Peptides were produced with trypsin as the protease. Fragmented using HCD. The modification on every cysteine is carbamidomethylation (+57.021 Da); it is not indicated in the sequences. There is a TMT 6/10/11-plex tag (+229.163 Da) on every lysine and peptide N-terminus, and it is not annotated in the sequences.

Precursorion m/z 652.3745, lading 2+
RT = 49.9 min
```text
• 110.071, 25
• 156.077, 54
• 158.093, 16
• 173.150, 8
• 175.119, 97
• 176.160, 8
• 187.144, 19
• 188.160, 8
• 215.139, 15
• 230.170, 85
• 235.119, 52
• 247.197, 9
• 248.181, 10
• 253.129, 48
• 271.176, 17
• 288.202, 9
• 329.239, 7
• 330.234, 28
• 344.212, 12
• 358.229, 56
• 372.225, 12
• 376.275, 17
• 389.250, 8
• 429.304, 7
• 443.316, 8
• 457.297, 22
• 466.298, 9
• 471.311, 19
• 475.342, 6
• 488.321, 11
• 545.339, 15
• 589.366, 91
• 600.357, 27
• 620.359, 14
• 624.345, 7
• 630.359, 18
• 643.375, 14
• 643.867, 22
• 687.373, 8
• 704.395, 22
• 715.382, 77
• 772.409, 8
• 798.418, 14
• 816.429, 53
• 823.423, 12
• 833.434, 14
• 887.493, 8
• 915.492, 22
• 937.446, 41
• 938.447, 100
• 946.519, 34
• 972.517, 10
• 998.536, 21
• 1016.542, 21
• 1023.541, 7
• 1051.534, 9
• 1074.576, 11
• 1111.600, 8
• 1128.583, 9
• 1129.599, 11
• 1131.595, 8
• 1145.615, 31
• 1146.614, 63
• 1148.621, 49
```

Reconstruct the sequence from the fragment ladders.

For the precursor at m/z 652.3745 in charge state 2+, the neutral mass is 1302.734 Da.

y series from the C-terminal end, starting value H2O + H+ (19.018):
y1 175.119: +156.101 = R
y2 288.202: +113.083 = L/I
y3 389.250: +101.048 = T
y4 488.321: +99.071 = V
y5 589.366: +101.045 = T
y6 704.395: +115.029 = D
y7 833.434: +129.039 = E
y8 946.519: +113.085 = L/I
From the end of the y ladder to the whole peptide (MH+): 357.22 = Q with the terminal +229.16

We read the b series from the N-terminus, starting from a proton (1.007):
b1 358.229: +357.222 = Q with the terminal +229.16
b2 471.311: +113.082 = L/I
b3 600.357: +129.046 = E
b4 715.382: +115.025 = D
b5 816.429: +101.047 = T
b6 915.492: +99.063 = V
b7 1016.542: +101.050 = T
MH+ minus water minus the last b ion: 269.19 = maybe L/I + R; order not shown

The spectrum is assigned to QLEDTVTLR, calculated mass 1302.735 Da. Note that the steps do not separate L from I.

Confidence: confident, 99%
Annotated peaks: [(158.093, "y(1)-NH3"), (175.119, "y(1)"), (187.144, "TL-CO internal"), (215.139, "TL internal"), (230.170, "intact tag"), (271.176, "y(2)-NH3"), (288.202, "y(2)"), (330.234, "a(1)"), (358.229, "b(1)"), (372.225, "y(3)-NH3"), (389.250, "y(3)"), (443.316, "a(2)"), (471.311, "b(2)"), (488.321, "y(4)"), (589.366, "y(5)"), (600.357, "b(3)"), (643.375, "prec-H2O 2+"), (643.867, "prec-NH3 2+"), (687.373, "y(6)-NH3"), (704.395, "y(6)"), (715.382, "b(4)"), (798.418, "b(5)-H2O"), (816.429, "b(5)"), (833.434, "y(7)"), (915.492, "b(6)"), (946.519, "y(8)"), (998.536, "b(7)-H2O"), (1016.542, "b(7)")]